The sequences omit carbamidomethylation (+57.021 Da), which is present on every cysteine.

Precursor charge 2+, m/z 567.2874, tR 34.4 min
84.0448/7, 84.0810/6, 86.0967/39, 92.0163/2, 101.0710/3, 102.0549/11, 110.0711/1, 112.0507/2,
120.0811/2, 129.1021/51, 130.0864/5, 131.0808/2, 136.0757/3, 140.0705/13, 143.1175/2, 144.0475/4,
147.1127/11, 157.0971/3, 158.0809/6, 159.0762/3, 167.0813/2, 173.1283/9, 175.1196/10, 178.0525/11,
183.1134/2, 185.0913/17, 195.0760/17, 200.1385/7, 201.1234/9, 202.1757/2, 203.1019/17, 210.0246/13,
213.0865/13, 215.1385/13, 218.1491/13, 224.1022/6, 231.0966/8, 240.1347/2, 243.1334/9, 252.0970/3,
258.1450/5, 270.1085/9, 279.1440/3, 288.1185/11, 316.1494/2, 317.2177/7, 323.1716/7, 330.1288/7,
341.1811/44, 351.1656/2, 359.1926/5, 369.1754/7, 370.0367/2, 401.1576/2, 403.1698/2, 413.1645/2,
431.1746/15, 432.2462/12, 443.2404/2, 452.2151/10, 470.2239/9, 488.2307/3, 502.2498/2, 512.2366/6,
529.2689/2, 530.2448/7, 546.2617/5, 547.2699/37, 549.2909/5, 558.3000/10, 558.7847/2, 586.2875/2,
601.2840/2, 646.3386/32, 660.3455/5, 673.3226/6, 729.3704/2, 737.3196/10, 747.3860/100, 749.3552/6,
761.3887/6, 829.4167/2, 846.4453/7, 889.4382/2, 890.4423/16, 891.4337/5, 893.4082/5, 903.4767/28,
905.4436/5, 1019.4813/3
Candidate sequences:
  ETGVTVDDVAK [99%]
Modifications: none | Formula: C47H80N12O20 | Calculated monoisotopic mass: 1132.5612 Da | Error: -0.8 ppm | Explained intensity: 55% | Bond coverage: 9 of 10 | Taxon: Amycolatopsis mediterranei
Marked peaks: 747.3860 = y7+, 129.1021 = y1-H2O+, 547.2699 = y5+, 646.3386 = y6+, 903.4767 = y9+, 203.1019 = a2+, 431.1746 = internal-TVDD, 213.0865 = b2-H2O+, 218.1491 = y2+, 432.2462 = y4+, 288.1185 = b3+, 147.1127 = y1+, 102.0549 = a1+, 201.1234 = y2-NH3+, 270.1085 = b3-H2O+, 470.2239 = b5-H2O+, 231.0966 = b2+, 200.1385 = y2-H2O+, 530.2448 = y5-NH3+, 330.1288 = internal-VDD, 317.2177 = y3+, 369.1754 = b4-H2O+, 84.0448 = imm(E-H2O), 84.0810 = imm(K-NH3), 359.1926 = internal-TGVT, 130.0864 = y1-NH3+, 258.1450 = internal-TGV, 488.2307 = b5+, 157.0971 = internal-GV, 159.0762 = internal-TG, 443.2404 = y9-H2O++, 729.3704 = y7-H2O+, 240.1347 = internal-TGV-H2O, 316.1494 = internal-TVD, 131.0808 = internal-TG-CO

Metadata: The sample material stems from Amycolatopsis mediterranei S699. Experimental condition: material: cells. The peptides come from proteins digested with trypsin. Source instrument: Q Exactive.